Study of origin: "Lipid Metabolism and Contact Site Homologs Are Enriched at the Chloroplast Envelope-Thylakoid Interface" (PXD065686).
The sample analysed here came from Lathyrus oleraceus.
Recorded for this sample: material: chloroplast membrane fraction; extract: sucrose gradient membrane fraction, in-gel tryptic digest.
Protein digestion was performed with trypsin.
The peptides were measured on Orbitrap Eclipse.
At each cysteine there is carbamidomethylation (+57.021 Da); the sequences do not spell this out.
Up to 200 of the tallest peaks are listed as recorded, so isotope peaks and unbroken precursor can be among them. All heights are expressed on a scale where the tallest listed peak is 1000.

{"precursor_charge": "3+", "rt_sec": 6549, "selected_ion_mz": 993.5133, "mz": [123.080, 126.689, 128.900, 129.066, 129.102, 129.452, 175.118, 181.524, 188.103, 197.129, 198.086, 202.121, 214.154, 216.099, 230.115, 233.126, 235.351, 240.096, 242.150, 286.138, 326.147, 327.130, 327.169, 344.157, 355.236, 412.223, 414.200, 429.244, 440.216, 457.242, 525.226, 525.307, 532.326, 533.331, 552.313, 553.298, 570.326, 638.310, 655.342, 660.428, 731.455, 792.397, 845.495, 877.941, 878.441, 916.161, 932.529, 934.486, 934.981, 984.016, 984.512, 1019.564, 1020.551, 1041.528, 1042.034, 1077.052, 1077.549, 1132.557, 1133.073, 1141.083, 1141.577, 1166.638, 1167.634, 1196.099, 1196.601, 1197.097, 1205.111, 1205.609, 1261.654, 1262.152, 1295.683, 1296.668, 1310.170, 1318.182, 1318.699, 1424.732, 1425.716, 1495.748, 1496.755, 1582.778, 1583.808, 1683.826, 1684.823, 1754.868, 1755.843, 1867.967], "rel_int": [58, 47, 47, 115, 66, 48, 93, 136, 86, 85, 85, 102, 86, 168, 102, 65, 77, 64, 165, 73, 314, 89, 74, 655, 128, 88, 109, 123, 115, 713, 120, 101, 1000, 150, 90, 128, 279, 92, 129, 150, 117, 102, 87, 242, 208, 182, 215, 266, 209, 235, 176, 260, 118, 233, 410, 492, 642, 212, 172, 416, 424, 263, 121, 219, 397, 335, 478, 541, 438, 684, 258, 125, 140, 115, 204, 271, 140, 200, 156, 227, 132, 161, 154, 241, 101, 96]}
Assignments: 532.326: y4; 457.242: b4; 1262.152: y23++ 13C; 344.157: b3; 1077.549: y20++ 13C; 1205.609: y22++ 13C; 1077.052: y20++; 1205.111: y22++; 1261.654: y23++; 1141.577: y21++ 13C; 1141.083: y21++; 1042.034: y19++ 13C; 1196.601: y22-NH3++; 1197.097: y22-NH3++ 13C; 326.147: b3-H2O; 570.326: b5; 1424.732: y12; 934.486: y17++; 1166.638: y10; 1019.564: y9; 1295.683: b12; 877.941: y16++; 1754.868: y16; 984.016: y18++; 1041.528: y19++; 1582.778: y14; 1196.099: y22-H2O++; 932.529: y8; 1132.557: y21-NH3++; 934.981: y17++ 13C; 878.441: y16++ 13C; 1495.748: y13; 984.512: y18++ 13C; 216.099: b2; 242.150: int. QL; 1683.826: b16; 1496.755: y13 13C; 1684.823: b16 13C; 533.331: y4 13C; 660.428: y5; 355.236: int. QLL; 553.298: b5-NH3; 429.244: a4; 1167.634: y10 13C; 731.455: y6; 440.216: b4-NH3; 1318.182: y24++; 414.200: int. QADV; 230.115: int. TQ; 1867.967: y17; 175.118: y1; 552.313: b5-H2O; 327.130: b3-NH3; 845.495: y7; 188.103: a2; 214.154: int. QL-CO; 198.086: b2-H2O; 286.138: int. ADV
Call: NTQLLQQADVIATSAEEFSSNAKPLFR
Confidence: very strong, 99%
Runners-up: none found
Modified residues: none; Precursor error: +1.2 ppm; Bonds covered: 23 of 26; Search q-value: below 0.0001; From protein: K(+) efflux antiporter 2 (KIW84_033671, A0A9D4XWH9); Residues: 539-565; Species: Pisum sativum; Neutral mass: 2977.518 Da; Order taken from the database: N1-T2, P24-F26